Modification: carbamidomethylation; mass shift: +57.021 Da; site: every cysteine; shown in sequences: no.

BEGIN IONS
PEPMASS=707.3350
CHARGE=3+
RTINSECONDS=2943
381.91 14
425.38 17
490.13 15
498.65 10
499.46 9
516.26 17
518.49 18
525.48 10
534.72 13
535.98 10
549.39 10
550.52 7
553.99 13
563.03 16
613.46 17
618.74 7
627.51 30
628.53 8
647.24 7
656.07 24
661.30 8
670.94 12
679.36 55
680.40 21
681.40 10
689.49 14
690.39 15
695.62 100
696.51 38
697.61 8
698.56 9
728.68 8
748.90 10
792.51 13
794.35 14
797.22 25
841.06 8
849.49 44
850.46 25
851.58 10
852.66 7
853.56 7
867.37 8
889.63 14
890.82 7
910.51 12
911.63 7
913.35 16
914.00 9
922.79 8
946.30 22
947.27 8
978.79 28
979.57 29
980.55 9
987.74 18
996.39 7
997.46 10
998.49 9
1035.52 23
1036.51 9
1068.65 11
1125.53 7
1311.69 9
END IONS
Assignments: 516.26 = y4+, 679.36 = y5+, 792.51 = y6+, 849.49 = y7+, 425.38 = y7++, 1035.52 = y9+, 518.49 = y9++, 553.99 = y10++, 670.94 = y12++, 728.68 = y13++, 797.22 = y14++, 889.63 = y16++, 946.30 = y17++, 661.30 = y5-H2O+, 647.24 = b6-H2O+, 1125.53 = b11-NH3+, 563.03 = b11-H2O++, 627.51 = b12-H2O++, 987.74 = b18++ or y18-H2O++, 680.40 = y5+ iso1, 850.46 = y7+ iso1, 1036.51 = y9+ iso1
Possible peptides:
  QTLGQHDFSAGEGLYTHMK, probability 99%
Precursor error: +1.8 ppm; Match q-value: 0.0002

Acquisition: The sample was digested using trypsin. Instrument: LTQ Orbitrap Elite (fragmentation by CID). Fragment masses are of low resolution, good to about 0.5 m/z.